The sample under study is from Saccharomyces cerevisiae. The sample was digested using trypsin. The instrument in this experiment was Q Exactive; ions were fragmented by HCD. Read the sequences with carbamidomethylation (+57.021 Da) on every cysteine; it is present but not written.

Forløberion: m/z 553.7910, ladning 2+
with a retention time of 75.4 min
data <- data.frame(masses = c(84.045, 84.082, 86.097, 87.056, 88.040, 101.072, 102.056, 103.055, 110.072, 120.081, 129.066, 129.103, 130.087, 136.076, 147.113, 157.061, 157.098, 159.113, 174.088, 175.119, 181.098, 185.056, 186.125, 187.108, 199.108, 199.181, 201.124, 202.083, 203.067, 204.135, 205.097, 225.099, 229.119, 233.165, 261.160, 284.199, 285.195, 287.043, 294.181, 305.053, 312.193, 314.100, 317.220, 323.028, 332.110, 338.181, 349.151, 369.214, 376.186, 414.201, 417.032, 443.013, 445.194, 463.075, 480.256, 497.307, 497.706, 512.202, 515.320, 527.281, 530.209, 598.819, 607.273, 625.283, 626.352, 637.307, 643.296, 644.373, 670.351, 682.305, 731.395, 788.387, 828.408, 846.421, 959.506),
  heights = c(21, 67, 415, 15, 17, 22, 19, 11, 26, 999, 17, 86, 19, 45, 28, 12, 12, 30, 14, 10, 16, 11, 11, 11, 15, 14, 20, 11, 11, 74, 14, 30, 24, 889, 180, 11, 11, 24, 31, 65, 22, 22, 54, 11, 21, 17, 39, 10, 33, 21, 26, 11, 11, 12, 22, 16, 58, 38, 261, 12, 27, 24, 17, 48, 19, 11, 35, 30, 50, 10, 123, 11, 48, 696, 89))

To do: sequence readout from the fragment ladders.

A neutral mass of 1105.567 Da follows from the precursor at m/z 553.7910 with charge 2+.

y ladder from the C-terminus, baseline water + proton = 19.018:
y1 147.113: +128.095 = K
y2 204.135: +57.022 = G
y3 317.220: +113.085 = L/I
y5 515.320: +198.100 = a gap that may be P + T (this step gives no order)
y7 731.395: +216.075 = a gap that may be D + T, or E + S (this step gives no order)
y8 846.421: +115.026 = D
y9 959.506: +113.085 = L/I
Step from the final y ion to the whole peptide (MH+): 147.07 = F

In the b series, reading runs from the N-terminus and begins at a proton (1.007):
b2 261.160: +260.153 = a gap that may be F + L/I (this step gives no order)
b3 376.186: +115.026 = D

That gives FLD<gap 216.075><gap 198.100>LGK; these steps do not settle the rest. L is written for L/I.

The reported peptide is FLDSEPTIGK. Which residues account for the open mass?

SE accounts for the 216.075 gap (calc. 216.075).
PT accounts for the 198.100 gap (calc. 198.100).
The whole peptide comes to 1105.566 Da, against 1105.567 measured.

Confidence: 99%
Annotated peaks:
147.11 y1
204.14 y2
317.22 y3
515.32 y5
731.40 y7
846.42 y8
959.51 y9
480.26 y9 2+
261.16 b2
376.19 b3
129.10 y1-H2O
130.09 y1-NH3
186.13 y2-H2O
187.11 y2-NH3
497.31 y5-H2O
626.35 y6-H2O
828.41 y8-H2O
233.17 a2
181.10 internal PT-H2O
185.06 internal DS-H2O
199.11 internal PT
201.12 internal LD-CO
203.07 internal DS
229.12 internal LD
294.18 internal PTI-H2O
312.19 internal PTI
314.10 internal DSE-H2O
332.11 internal DSE
369.21 internal PTIG
445.19 internal LDSE
84.05 imm E-H2O
84.08 imm K-NH3
86.10 imm L/I
88.04 imm D
102.06 imm E
120.08 imm F